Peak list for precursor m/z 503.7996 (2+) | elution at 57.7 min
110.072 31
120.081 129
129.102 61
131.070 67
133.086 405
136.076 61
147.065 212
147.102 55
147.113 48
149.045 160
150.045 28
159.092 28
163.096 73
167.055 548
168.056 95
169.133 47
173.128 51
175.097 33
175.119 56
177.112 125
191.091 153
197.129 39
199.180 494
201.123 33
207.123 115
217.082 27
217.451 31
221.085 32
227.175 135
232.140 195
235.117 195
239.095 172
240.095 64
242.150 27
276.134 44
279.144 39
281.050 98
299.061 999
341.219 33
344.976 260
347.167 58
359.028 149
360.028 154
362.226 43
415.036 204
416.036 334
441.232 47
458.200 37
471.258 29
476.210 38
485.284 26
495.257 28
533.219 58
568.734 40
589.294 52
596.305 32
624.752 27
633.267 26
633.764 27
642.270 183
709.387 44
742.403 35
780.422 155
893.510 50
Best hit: ILALTNAYK (90%)
PTMs: none
Explained intensity: 15%
Bonds covered: 6 of 8
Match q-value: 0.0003
Measured neutral mass: 1005.585 Da
Stretches of unproven order: N6-Y8
Peak annotations: y(1) = 147.113; y(4) = 495.257; y(5) = 596.305; y(6) = 709.387; y(7) = 780.422; y(8) = 893.510; b(2) = 227.175; y(1)-H2O = 129.102; a(2) = 199.180; imm Y = 136.076

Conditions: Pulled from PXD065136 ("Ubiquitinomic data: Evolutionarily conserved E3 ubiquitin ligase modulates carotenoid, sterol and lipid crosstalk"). Species: Phaffia rhodozyma. Sample conditions: strain: CBS 6938; material: cells; time: 12 h culture; extract: K-ε-GG ubiquitin remnant peptide enrichment. Protease: trypsin. Which instrument and fragmentation? Q Exactive HF-X and HCD.